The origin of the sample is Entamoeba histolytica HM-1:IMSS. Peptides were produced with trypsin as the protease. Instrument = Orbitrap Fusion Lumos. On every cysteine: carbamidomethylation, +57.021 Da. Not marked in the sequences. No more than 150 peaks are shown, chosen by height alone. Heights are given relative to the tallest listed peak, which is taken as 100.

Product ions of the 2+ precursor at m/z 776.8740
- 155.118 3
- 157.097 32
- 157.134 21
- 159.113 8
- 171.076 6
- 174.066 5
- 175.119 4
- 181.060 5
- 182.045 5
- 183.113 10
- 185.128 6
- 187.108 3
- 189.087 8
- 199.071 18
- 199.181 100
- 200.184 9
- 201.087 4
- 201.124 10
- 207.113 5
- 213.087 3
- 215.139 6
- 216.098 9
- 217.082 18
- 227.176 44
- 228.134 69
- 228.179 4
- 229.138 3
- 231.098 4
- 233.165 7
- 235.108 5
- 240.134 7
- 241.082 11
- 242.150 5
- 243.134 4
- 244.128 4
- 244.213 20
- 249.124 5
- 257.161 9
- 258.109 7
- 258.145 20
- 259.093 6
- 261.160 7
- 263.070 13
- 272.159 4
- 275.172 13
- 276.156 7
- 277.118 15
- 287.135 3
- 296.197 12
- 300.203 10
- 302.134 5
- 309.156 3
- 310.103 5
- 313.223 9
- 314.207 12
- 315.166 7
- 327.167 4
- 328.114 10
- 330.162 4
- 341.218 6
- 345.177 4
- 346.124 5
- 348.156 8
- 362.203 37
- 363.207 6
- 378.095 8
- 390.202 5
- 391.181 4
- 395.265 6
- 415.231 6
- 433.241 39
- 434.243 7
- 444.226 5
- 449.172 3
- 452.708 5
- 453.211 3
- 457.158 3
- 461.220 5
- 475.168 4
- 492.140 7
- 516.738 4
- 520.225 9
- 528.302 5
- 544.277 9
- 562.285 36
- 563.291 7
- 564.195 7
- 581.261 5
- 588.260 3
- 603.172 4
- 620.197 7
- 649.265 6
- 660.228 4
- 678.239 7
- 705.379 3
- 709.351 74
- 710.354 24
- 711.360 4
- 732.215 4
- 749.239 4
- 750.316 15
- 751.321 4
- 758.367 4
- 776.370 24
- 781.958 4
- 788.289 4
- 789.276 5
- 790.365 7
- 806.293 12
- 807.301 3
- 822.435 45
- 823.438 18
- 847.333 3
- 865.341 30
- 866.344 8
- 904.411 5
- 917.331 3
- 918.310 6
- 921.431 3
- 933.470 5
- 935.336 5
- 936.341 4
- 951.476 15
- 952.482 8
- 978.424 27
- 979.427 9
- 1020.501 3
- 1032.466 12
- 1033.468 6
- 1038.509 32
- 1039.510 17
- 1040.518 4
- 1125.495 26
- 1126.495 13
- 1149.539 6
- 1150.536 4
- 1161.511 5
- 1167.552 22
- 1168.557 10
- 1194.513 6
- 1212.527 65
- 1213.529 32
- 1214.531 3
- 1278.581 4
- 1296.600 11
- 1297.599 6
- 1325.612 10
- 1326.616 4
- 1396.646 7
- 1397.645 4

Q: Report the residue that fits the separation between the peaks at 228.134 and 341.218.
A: Taking the difference yields 113.084, in agreement with leucine or isoleucine (L/I), residue mass 113.084.

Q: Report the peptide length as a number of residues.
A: Residues: 14.

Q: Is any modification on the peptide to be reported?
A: Negative.

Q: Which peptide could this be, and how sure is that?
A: GVAISFIDTEEDEK (confidence 0.99)

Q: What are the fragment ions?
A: b2+ = 157.097 | b3+ = 228.134 | b3+ M+1 = 229.138 | y2-H2O+ = 258.145 | int. AIS = 272.159 | y2+ = 276.156 | a4+ = 313.223 | int. DTE-H2O = 328.114 | b4+ = 341.218 | int. DTE = 346.124 | y3+ = 391.181 | int. DTEE = 475.168 | y4+ = 520.225 | y5+ = 649.265 | y6+ = 750.316 | y6+ M+1 = 751.321 | y7-H2O+ = 847.333 | y7+ = 865.341 | y7+ M+1 = 866.344 | y8+ = 978.424 | y8+ M+1 = 979.427 | y9+ = 1125.495 | y9+ M+1 = 1126.495 | y10-H2O+ = 1194.513 | y10+ = 1212.527 | y10+ M+1 = 1213.529 | y10+ M+2 = 1214.531 | y11+ = 1325.612 | y11+ M+1 = 1326.616 | y12+ = 1396.646 | y12+ M+1 = 1397.645
Likely interfering peptide: IISVDM[Oxidation]DNQEESELFEASQK, 3+, precursor 776.69. Ions: b2+ = 227.176 | y2+ = 275.172 | b3+ = 314.207 | y3+ = 362.203 | y4+ = 433.241 | b5+ = 528.302 | y5+ = 562.285 | y6+ = 709.351 | b7+ = 790.365 | y7+ = 822.435 | b8+ = 904.411 | y8+ = 951.476 | b9+ = 1032.466 | y9+ = 1038.509 | b10+ = 1161.511 | y10+ = 1167.552 | y11+ = 1296.600